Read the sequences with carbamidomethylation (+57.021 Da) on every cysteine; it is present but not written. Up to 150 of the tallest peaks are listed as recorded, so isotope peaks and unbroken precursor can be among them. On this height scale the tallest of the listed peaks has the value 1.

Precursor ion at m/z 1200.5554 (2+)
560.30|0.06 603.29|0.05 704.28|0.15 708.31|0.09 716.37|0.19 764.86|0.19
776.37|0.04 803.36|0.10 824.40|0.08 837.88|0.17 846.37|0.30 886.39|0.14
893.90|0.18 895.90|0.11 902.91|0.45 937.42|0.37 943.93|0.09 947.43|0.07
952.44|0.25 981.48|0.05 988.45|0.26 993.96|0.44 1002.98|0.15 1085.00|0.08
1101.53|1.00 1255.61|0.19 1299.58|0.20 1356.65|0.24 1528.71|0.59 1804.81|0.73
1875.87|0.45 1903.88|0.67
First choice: LPDSFRPSSNPGTGDFEVTYVD, fairly confident
PTMs: none
Calculated monoisotopic mass: 2399.0917 Da
Mass error: +1.9 ppm
Explained intensity: 69%
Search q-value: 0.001
Residues whose order the peaks leave open: L1-R6, P7-N10, P11-G12, G14-D15, F16-E17, Y20-D22
Labelled peaks: y12 = 1299.58, b6 = 716.37, b10 = 1101.53, b12 = 1255.61, b13 = 1356.65, b15 = 1528.71, b15++ = 764.86, b17 = 1804.81, b17++ = 902.91, b18 = 1903.88, b18++ = 952.44, b19++ = 1002.98, b17-H2O++ = 893.90, b18-NH3++ = 943.93, b19-H2O++ = 993.96, internal PDSFR = 603.29

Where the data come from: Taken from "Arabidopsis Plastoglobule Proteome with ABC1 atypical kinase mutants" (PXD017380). Species: Arabidopsis thaliana. The sample: strain: Col-0; time: 2.5 weeks growth; medium: soil, 16 hour photoperiod. Proteins were proteolysed with trypsin. MS/MS acquired on Q Exactive.